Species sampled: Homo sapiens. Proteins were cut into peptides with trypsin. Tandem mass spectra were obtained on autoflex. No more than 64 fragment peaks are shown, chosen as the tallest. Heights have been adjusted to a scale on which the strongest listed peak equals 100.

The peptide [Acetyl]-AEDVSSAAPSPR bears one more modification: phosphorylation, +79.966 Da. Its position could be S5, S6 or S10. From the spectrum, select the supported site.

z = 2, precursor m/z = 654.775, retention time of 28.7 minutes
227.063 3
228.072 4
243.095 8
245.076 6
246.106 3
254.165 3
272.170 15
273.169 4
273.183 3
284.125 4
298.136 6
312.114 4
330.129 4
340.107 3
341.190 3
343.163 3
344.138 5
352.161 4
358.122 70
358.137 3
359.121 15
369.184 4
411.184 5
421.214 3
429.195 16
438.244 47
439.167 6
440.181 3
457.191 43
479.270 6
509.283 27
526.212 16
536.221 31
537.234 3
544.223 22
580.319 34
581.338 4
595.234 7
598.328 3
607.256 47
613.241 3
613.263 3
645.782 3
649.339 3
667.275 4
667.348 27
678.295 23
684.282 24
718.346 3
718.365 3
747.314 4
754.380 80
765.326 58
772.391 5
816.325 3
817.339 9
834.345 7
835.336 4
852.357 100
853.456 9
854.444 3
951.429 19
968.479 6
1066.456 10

Putting the modification on S10 matches y4 at 536.221, y5 at 607.256 and y6 at 678.295; putting it on S6 does not. Ion(s) y4 at 536.221, y5 at 607.256 and y7 at 765.326: match for S10, no match for S5. The site is S10, and the peptide is written [Acetyl]-AEDVSSAAPS[Phospho]PR.

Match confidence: 99%
Fragment assignments:
272.170  y2
439.167  y3
536.221  y4
607.256  y5
678.295  y6
765.326  y7
852.357  y8
951.429  y9
1066.456  y10
243.095  b2
358.122  b3
457.191  b4
544.223  b5
341.190  y3-H3PO4
438.244  y4-H3PO4
509.283  y5-H3PO4
580.319  y6-H3PO4
667.348  y7-H3PO4
747.314  y7-H2O
754.380  y8-H3PO4
834.345  y8-H2O
835.336  y8-NH3
853.456  y9-H3PO4
968.479  y10-H3PO4
526.212  b5-H2O
613.241  b6-H2O
684.282  b7-H2O
330.129  a3
429.195  a4
227.063  internal-ED-H2O
245.076  internal-ED
246.106  internal-SSA